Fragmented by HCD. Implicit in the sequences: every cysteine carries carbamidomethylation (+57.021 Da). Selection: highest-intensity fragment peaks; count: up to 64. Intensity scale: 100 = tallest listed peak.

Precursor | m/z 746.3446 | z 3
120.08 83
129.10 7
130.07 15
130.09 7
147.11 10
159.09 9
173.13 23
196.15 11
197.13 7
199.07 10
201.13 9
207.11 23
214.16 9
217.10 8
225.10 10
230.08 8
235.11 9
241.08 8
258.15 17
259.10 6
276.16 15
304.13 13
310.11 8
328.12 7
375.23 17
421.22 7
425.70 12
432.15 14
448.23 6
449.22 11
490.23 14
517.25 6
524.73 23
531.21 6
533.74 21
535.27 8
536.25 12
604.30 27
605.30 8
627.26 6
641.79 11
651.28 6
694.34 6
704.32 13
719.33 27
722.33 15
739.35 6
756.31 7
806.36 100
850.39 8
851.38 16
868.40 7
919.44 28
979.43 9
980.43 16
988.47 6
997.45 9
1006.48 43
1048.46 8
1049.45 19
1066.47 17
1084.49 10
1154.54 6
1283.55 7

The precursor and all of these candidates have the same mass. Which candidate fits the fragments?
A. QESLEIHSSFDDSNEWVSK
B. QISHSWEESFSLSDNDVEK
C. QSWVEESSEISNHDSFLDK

Answer: B

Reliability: firm
Identified fragments: 806.36 [y7], 120.08 [immonium F], 1006.48 [y9], 919.44 [y8], 604.30 [y5], 719.33 [y6], 207.11 [int SF-CO], 173.13 [int IS-CO], 533.74 [b9-H2O^2+], 1066.47 [b9-H2O], 258.15 [y2-H2O], 375.23 [y3], 851.38 [b7-NH3], 980.43 [b8-NH3], 722.33 [b6-NH3], 276.16 [y2], 490.23 [b8-H2O^2+], 425.70 [b7-H2O^2+], 536.25 [b5-NH3], 449.22 [b4-NH3], 147.11 [y1], 225.10 [int SH], 1084.49 [b9], 979.43 [b8-H2O], 214.16 [a2], 159.09 [immonium W], 201.13 [int IS], 997.45 [b8], 235.11 [int SF], 230.08 [int DN], 217.10 [int SF-H2O], 850.39 [b7-H2O], 241.08 [int EE-H2O], 535.27 [b5-H2O], 129.10 [y1-H2O], 868.40 [b7], 130.09 [y1-NH3], 651.28 [b11-NH3^2+], 259.10 [int EE], 448.23 [b4-H2O], 988.47 [y9-H2O], 739.35 [b6]